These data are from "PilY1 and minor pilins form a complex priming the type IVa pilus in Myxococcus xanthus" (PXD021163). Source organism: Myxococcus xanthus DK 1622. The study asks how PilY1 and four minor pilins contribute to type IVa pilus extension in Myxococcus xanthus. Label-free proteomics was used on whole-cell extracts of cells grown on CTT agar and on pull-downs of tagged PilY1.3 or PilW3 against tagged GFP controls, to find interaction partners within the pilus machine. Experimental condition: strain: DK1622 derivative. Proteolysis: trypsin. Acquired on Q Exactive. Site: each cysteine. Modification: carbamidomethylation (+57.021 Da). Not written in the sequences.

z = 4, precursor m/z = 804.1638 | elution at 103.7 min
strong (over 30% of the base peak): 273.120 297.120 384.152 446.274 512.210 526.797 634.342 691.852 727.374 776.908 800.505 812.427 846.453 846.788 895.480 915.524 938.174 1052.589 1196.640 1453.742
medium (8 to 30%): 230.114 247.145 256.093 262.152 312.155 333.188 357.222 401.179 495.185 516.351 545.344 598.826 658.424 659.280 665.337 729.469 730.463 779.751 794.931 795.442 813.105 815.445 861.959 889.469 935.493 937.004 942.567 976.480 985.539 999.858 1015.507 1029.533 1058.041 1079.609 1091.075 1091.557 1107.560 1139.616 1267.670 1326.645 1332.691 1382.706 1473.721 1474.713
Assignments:
m/z 812.427: y17++
m/z 634.342: y13++
m/z 846.788: y25+++ M+1
m/z 727.374: y15++
m/z 895.480: y26+++
m/z 915.524: y9
m/z 384.152: b4-H2O
m/z 273.120: internal SGQ
m/z 776.908: y16++
m/z 512.210: b5-H2O
m/z 846.453: y25+++
m/z 1196.640: y12
m/z 938.174: y27+++
m/z 1052.589: y10
m/z 800.505: y8
m/z 526.797: y10++
m/z 446.274: y4
m/z 691.852: y14++
m/z 1453.742: y15
m/z 545.344: y5
m/z 861.959: y18++
m/z 598.826: y12++
m/z 779.751: y23+++
m/z 659.280: b6-H2O
m/z 1326.645: b12-H2O
m/z 999.858: y29+++
m/z 729.469: y7
m/z 401.179: internal SGQQ
m/z 333.188: y3
m/z 1382.706: y14
m/z 1267.670: y13
m/z 1474.713: b13-NH3
m/z 1473.721: b13-H2O
m/z 935.493: y19++
m/z 1139.616: y11
m/z 247.145: internal VF
m/z 312.155: internal PDV
m/z 658.424: y6
m/z 262.152: y2
m/z 1091.075: y22++
m/z 1015.507: b9-H2O
m/z 256.093: b3-H2O
m/z 357.222: internal TVR
Top candidate: ESGQQFTVRPDVFVAVADAGSHDAALVLASR [99%]
Molecular formula: C140H221N41O46
Share of listed intensity explained: 79%
Protein match: Histidine--tRNA ligase (hisS, Q1D613)
Order not fixed by the main ion series: E1-S2, G3-Q4, T7-V8, P10-V12, S30-R31